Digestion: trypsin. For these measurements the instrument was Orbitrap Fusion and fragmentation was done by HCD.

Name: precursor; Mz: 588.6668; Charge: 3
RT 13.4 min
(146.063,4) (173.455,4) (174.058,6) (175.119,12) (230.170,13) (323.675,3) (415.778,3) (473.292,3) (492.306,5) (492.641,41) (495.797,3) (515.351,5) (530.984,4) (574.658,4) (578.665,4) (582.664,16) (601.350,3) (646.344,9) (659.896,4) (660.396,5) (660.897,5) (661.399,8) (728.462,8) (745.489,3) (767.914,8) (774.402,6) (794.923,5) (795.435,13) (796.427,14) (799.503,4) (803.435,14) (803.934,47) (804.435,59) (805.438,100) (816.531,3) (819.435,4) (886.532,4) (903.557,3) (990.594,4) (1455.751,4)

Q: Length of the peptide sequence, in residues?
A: 12 amino acid residues.

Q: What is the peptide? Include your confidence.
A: [Acetyl]-MDK[TMT6plex]QSSAGGVK[TMT6plex]R, 99%

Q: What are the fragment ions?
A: 492.641 (y10+++), 582.664 (precursor-H2O+++), 795.435 (b11++), 230.170 (tag ion), 175.119 (y1), 646.344 (b3), 728.462 (y5-NH3), 174.058 (b1), 774.402 (b4), 515.351 (y2-NH3), 146.063 (a1), 530.984 (y11+++), 886.532 (y7-NH3), 799.503 (y6-NH3), 990.594 (y8), 745.489 (y5), 903.557 (y7), 601.350 (DK[TMT6plex]Q internal), 323.675 (b3++), 495.797 (y8++), 816.531 (y6)